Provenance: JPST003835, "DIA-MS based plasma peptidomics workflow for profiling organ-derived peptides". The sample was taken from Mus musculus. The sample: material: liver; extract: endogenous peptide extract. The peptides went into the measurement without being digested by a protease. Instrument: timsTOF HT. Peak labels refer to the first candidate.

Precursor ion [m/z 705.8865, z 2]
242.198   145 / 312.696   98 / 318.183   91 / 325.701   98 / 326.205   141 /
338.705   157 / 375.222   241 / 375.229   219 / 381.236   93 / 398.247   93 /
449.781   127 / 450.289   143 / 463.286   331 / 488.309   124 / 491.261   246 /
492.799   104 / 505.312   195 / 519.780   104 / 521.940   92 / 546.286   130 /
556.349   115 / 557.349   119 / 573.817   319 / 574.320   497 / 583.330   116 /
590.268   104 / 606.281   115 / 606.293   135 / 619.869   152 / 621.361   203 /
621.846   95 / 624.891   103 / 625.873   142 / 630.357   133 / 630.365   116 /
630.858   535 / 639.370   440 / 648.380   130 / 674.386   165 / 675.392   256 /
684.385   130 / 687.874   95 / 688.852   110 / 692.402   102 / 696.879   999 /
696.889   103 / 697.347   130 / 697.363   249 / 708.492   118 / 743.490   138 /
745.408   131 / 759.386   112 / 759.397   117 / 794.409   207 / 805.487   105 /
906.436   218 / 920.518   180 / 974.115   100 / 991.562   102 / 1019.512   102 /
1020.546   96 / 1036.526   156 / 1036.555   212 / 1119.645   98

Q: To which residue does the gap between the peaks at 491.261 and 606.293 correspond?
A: Gap: 115.032 | Match: aspartate (D) | Residue mass: 115.027

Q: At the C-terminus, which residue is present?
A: Aspartate, symbol D.

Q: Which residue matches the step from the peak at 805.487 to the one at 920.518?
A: A residue mass of 115.027, that of aspartate (D), matches the observed gap of 115.031.

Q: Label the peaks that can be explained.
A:
375.222	y3 +KLD
488.309	y4 +I
692.402	y6 +GF
805.487	y7 +I
920.518	y8 +D
1119.645	y10 +AK
491.261	b4
606.293	b5 +D
1036.555	b9
639.370	b11++ +KL
674.386	y6-H2O
759.386	b7-NH3
906.436	b8-NH3
1019.512	b9-NH3
573.817	b10-H2O++
574.320	b10-NH3++
630.365	b11-H2O++
630.858	b11-NH3++
696.879	p-H2O++
697.363	p-NH3++
318.183	internal IGF

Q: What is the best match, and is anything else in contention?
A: QYAKDIGFIKLD
Posterior probability: 99%